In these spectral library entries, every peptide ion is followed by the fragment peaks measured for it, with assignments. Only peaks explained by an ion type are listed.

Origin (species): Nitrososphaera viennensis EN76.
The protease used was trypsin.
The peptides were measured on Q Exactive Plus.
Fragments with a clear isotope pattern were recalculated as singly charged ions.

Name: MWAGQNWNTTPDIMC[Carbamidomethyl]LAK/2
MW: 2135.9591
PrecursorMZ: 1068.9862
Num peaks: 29
147.113 4 y1+
159.092 6 imm. W
186.087 5 internal-GQ
213.086 2 internal-PD
218.150 11 y2+
257.125 3 internal-AGQ
258.123 4 internal-WA
290.132 36 a2+
318.127 38 b2+
326.172 4 internal-PDI
331.234 2 y3+
371.169 5 internal-AGQN
389.164 13 b3+
443.204 5 internal-WAGQ
486.210 2 internal-GQNW
491.263 23 y4+
574.248 3 b5+
622.307 18 y5+
671.262 13 b6-NH3+
735.382 20 y6+
857.348 2 b7-NH3+
947.469 100 y8+
1048.522 28 y9+
1149.562 29 y10+
1246.569 3 y11-NH3+
1263.608 49 y11+
1449.689 21 y12+
1563.741 12 y13+
1748.791 8 y15+
Probability: 0.99

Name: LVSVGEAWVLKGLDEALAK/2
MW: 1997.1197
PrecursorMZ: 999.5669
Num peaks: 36
147.113 9 y1+
159.113 4 internal-VS-CO
185.165 17 a2+
187.108 3 internal-VS
200.139 3 y2-H2O+
213.160 17 b2+
218.150 19 y2+
282.181 16 b3-H2O+
300.191 15 b3+
331.234 8 y3+
373.172 3 internal-SVGE
381.250 7 b4-H2O+
402.271 8 y4+
531.314 12 y5+
567.318 3 b6-H2O+
585.330 3 b6+
638.351 5 b7-H2O+
646.343 6 y6+
816.446 30 y8+
824.430 7 b8-H2O+
842.441 9 b8+
923.496 3 b9-H2O+
941.509 7 b9+
944.541 21 y9+
1054.596 2 b10+
1057.625 29 y10+
1156.694 24 y11+
1342.773 30 y12+
1413.809 21 y13+
1467.820 3 b14+
1542.859 5 y14+
1599.875 33 y15+
1698.943 9 y16+
1785.974 36 y17+
1885.042 3 y18+
1998.127 100 p+
Probability: 0.99